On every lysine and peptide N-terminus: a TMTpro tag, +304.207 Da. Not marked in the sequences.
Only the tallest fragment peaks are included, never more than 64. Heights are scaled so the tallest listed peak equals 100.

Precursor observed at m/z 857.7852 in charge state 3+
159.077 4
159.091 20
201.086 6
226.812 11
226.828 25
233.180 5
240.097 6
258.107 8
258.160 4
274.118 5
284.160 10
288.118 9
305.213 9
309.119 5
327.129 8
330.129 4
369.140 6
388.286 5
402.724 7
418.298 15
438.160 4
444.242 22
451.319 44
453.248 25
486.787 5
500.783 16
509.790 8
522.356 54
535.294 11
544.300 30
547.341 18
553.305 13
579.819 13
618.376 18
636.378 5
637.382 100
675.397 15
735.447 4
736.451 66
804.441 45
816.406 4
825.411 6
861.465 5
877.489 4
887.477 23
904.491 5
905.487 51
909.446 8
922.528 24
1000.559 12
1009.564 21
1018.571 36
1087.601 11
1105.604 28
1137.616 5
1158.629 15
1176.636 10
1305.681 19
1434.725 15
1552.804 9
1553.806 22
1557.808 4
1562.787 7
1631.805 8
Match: LEAGETLSAEEQSWVDAK
Match confidence: secure, 99%
Theoretical neutral mass: 2570.3361 Da
Mass error: -0.9 ppm
Matched intensity: 71%
Precursor neutral mass: 2570.334 Da
Order not fixed by the main ion series: none
Interpreted peaks: 159.077: int. SA; 159.091: imm W; 201.086: int. EA; 240.097: int. EQ-H2O; 258.107: int. EQ; 274.118: int. SW; 288.118: int. GET; 305.213: intact tag; 330.129: int. AEE; 418.298: b1; 451.319: y1; 522.356: y2; 547.341: b2; 618.376: b3; 637.382: y3; 675.397: b4; 736.451: y4; 804.441: b5; 825.411: y12-NH3(2+); 877.489: a6; 887.477: b6-H2O; 905.487: b6; 922.528: y5; 1000.559: b7-H2O; 1009.564: y6; 1018.571: b7; 1087.601: b8-H2O; 1105.604: b8; 1137.616: y7; 1158.629: b9-H2O; 1176.636: b9; 1305.681: b10; 1434.725: b11; 1562.787: b12; 1631.805: b13-H2O

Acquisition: Digestion: trypsin. The mass spectrometer was Orbitrap Fusion Lumos.